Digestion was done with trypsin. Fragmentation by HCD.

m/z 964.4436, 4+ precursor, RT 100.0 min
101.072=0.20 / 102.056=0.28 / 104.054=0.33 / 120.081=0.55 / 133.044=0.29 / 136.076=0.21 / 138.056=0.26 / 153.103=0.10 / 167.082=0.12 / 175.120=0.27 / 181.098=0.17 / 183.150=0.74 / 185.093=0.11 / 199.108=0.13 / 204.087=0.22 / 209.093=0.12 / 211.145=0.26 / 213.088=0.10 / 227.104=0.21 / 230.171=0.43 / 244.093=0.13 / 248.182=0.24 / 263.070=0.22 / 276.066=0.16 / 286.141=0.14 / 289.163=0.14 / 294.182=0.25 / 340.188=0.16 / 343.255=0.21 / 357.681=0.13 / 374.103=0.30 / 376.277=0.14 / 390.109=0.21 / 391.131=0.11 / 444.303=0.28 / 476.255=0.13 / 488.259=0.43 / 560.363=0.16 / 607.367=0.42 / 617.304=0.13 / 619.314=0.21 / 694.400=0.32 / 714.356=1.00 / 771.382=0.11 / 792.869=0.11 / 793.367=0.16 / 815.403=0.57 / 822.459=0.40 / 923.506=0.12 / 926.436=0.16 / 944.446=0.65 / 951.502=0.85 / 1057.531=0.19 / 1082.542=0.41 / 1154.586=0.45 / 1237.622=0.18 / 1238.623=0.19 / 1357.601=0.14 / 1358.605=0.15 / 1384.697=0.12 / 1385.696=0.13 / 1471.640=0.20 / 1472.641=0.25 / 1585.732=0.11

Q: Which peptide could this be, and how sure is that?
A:
#1 (tmt)-LTYSQEMC(cam)DNIQDM(ox)LGDLFT(ph)PIETPEAQNR (confident, 99%)

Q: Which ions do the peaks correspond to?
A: 101.07 = Imm-Q | 102.06 = Imm-E | 104.05 = Imm-M | 120.08 = Imm-F | 133.04 = Imm-C(cam) | 136.08 = Imm-Y | 175.12 = y1 | 181.10 = int TP-H2O | 183.15 = int PI-CO | 199.11 = int TP | 209.09 = int PE-H2O | 211.15 = int PI | 227.10 = int PE | 230.17 = whole tag | 244.09 = int QD | 263.07 = int DM(ox) | 276.07 = int C(cam)D | 286.14 = int LGD | 289.16 = y2 | 340.19 = int PIE | 343.26 = b1 | 357.68 = y6^2 | 390.11 = int C(cam)DN | 391.13 = int QDM(ox) | 444.30 = b2 | 488.26 = y4 | 607.37 = b3 | 617.30 = y5 | 619.31 = y11-H3PO4^2 | 694.40 = b4 | 714.36 = y6 | 815.40 = y7 | 822.46 = b5 | 923.51 = a6 | 926.44 = y8-H2O | 944.45 = y8 | 951.50 = b6 | 1057.53 = y9 | 1082.54 = b7 | 1154.59 = y10 | 1237.62 = y11-H3PO4 | 1238.62 = y11-H3PO4 13C | 1357.60 = b9 | 1358.61 = b9 13C | 1384.70 = y12-H3PO4 | 1385.70 = y12-H3PO4 13C | 1471.64 = b10 | 1472.64 = b10 13C

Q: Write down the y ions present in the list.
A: y1, y2, y4, y5, y6, y7, y8, y9 and y10.

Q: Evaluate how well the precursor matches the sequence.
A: Theory gives m/z 964.4345; the error is then +9.4 ppm.

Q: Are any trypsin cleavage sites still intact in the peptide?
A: None were missed.